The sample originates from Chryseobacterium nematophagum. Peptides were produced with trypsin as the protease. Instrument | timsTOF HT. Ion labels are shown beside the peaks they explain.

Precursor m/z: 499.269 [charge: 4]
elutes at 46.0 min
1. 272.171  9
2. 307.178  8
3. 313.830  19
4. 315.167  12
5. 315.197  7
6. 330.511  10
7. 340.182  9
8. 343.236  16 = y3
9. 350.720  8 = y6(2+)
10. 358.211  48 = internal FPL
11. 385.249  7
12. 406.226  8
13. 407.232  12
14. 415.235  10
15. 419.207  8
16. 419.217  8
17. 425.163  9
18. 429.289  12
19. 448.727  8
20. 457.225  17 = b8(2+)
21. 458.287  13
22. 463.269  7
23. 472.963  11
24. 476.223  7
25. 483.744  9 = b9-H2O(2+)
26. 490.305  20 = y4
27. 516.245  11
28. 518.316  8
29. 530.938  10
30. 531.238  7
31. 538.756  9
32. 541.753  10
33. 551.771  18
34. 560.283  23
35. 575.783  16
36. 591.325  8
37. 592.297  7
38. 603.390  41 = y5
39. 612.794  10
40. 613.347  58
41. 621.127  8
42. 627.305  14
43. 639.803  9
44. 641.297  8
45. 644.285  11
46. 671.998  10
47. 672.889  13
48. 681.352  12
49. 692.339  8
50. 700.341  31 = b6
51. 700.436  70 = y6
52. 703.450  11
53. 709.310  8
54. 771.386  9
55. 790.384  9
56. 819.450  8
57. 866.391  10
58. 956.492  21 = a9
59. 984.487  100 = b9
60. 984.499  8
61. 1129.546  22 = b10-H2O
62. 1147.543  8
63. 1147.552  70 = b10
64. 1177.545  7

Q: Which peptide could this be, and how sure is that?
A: FKETGHVNAYFPLFVPK, 99%

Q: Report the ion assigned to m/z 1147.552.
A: The peak at m/z 1147.552 is assigned to b10, which represents the first 10 residues (FKETGHVNAY), charge 1+.

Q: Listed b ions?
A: b6, b8, b9 and b10.

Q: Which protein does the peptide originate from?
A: Proline--tRNA ligase (proS, A0A3M7TMM7), residues 55 to 71.